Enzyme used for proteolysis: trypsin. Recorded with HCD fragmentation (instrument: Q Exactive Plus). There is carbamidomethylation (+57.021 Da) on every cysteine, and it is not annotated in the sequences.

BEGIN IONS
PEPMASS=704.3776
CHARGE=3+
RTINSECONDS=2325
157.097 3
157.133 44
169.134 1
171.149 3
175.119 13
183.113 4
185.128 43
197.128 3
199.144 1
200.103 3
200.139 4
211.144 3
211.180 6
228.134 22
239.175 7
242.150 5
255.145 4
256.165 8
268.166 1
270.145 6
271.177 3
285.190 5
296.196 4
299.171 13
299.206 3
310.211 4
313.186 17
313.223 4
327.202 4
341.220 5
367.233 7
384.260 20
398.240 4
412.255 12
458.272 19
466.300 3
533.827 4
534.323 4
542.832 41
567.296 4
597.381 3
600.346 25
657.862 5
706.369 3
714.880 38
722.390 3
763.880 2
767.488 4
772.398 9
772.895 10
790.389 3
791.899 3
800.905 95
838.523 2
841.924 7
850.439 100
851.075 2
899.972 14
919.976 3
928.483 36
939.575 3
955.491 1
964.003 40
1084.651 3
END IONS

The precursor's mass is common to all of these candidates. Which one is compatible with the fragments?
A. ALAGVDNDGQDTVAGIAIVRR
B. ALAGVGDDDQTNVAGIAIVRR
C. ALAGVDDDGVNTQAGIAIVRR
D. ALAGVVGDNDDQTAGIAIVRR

Answer D: ALAGVVGDNDDQTAGIAIVRR. The counts of b and y ions that match are 9 for A, 9 for B, 11 for C and 16 for D.

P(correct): 99%
Ion assignments: 157.097 is internal-GV, 157.133 is a2, 171.149 is internal-VV-CO, 175.119 is y1, 185.128 is b2, 199.144 is internal-VV, 228.134 is internal-AGV, 242.150 is internal-LAG, 256.165 is b3, 285.190 is a4, 313.186 is b4, 327.202 is internal-AGVV, 341.220 is internal-LAGV, 384.260 is a5, 412.255 is b5, 533.827 is y10-H2O²⁺, 534.323 is y10-NH3²⁺, 542.832 is y10²⁺, 597.381 is y5-NH3, 600.346 is y11²⁺, 657.862 is y12²⁺, 706.369 is y13-NH3²⁺, 714.880 is y13²⁺, 763.880 is y14-NH3²⁺, 767.488 is y7-NH3, 772.398 is y14²⁺, 772.895 is y14²⁺ isotope, 791.899 is y15-H2O²⁺, 800.905 is y15²⁺, 838.523 is y8-NH3, 841.924 is y16-NH3²⁺, 850.439 is y16²⁺, 899.972 is y17²⁺, 919.976 is y18-NH3²⁺, 928.483 is y18²⁺, 939.575 is y9-NH3, 955.491 is y19-NH3²⁺, 964.003 is y19²⁺, 1084.651 is y10